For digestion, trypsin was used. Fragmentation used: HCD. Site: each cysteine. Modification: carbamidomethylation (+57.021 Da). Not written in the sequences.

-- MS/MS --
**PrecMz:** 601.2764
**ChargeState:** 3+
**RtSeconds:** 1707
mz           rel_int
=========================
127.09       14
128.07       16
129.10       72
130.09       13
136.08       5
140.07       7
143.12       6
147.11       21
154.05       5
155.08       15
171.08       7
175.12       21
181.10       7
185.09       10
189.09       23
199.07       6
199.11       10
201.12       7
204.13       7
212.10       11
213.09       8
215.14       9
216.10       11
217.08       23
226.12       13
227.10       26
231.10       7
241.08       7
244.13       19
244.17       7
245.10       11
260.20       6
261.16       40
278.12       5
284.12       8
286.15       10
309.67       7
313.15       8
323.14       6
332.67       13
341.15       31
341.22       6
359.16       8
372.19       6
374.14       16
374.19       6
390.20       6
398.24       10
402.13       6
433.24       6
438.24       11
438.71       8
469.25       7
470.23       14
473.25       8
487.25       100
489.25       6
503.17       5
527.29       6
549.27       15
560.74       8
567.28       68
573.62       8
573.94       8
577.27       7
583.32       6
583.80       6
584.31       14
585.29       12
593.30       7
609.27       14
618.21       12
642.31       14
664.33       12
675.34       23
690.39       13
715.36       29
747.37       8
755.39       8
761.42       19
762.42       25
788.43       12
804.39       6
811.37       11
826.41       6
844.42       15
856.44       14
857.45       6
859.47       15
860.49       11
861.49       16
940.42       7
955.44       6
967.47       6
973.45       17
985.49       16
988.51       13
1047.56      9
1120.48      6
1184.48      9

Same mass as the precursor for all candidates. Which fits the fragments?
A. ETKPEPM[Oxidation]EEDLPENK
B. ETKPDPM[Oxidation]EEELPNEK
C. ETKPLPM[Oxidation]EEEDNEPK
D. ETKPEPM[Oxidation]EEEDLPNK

Best fit: A

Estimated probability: 99%
Fragment ions: 129.10: y1-H2O+ | 130.09: y1-NH3+ | 147.11: y1+ | 213.09: b2-H2O+ | 231.10: b2+ | 244.13: y4++ | 261.16: y2+ | 332.67: b6-H2O++ | 372.19: y3-H2O+ | 374.14: int EPM[Oxidation] | 390.20: y3+ | 438.24: b4-H2O+ | 469.25: y4-H2O+ | 470.23: y4-NH3+ | 487.25: y4+ | 560.74: y9++ | 567.28: b5-H2O+ | 577.27: y10-CH4SO++ | 585.29: b5+ | 609.27: y10++ | 618.21: int PM[Oxidation]EED | 664.33: b6-H2O+ | 715.36: y6+ | 811.37: b7-H2O+ | 940.42: b8-H2O+ | 955.44: y8-H2O+ | 973.45: y8+ | 1120.48: y9+ | 1184.48: b10-H2O+
Probable co-eluting peptide: GPGEVAGTVTGQK (2+), giving 155.08: b2+ | 212.10: b3+ | 341.15: b4+ | 433.24: y4+ | 761.42: y8+ | 860.49: y9+